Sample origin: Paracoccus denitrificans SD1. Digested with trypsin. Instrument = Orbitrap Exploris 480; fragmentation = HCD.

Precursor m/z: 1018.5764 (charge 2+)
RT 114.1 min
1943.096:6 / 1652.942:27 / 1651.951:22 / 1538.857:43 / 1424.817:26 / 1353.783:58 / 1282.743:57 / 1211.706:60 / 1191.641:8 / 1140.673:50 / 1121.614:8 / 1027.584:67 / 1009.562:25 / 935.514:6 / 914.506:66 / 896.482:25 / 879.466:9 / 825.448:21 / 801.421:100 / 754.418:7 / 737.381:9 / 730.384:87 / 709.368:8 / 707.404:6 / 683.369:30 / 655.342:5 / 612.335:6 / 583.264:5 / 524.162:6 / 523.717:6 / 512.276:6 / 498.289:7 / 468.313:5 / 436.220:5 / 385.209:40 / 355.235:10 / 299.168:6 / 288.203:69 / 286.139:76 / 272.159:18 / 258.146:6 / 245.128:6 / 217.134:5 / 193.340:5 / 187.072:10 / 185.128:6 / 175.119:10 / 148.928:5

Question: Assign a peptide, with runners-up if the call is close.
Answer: DAVVLNAAAALLIAGQAADLR - 99%

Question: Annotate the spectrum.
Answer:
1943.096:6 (unassigned) / 1652.942:27 (y17 isotope) / 1651.951:22 (y17) / 1538.857:43 (y16) / 1424.817:26 (y15) / 1353.783:58 (y14) / 1282.743:57 (y13) / 1211.706:60 (y12) / 1191.641:8 (unassigned) / 1140.673:50 (y11) / 1121.614:8 (unassigned) / 1027.584:67 (y10) / 1009.562:25 (b11) / 935.514:6 (unassigned) / 914.506:66 (y9) / 896.482:25 (b10) / 879.466:9 (b10-NH3) / 825.448:21 (b9) / 801.421:100 (y8) / 754.418:7 (b8) / 737.381:9 (b8-NH3) / 730.384:87 (y7) / 709.368:8 (unassigned) / 707.404:6 (unassigned) / 683.369:30 (b7) / 655.342:5 (unassigned) / 612.335:6 (b6) / 583.264:5 (unassigned) / 524.162:6 (unassigned) / 523.717:6 (unassigned) / 512.276:6 (unassigned) / 498.289:7 (b5) / 468.313:5 (unassigned) / 436.220:5 (unassigned) / 385.209:40 (b4) / 355.235:10 (int LIAG) / 299.168:6 (unassigned) / 288.203:69 (y2) / 286.139:76 (b3) / 272.159:18 (unassigned) / 258.146:6 (a3) / 245.128:6 (unassigned) / 217.134:5 (unassigned) / 193.340:5 (unassigned) / 187.072:10 (b2) / 185.128:6 (int AL) / 175.119:10 (y1) / 148.928:5 (unassigned)

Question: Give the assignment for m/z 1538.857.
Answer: That peak, m/z 1538.857, is y16: the last 16 residues (NAAAALLIAGQAADLR), charge 1+.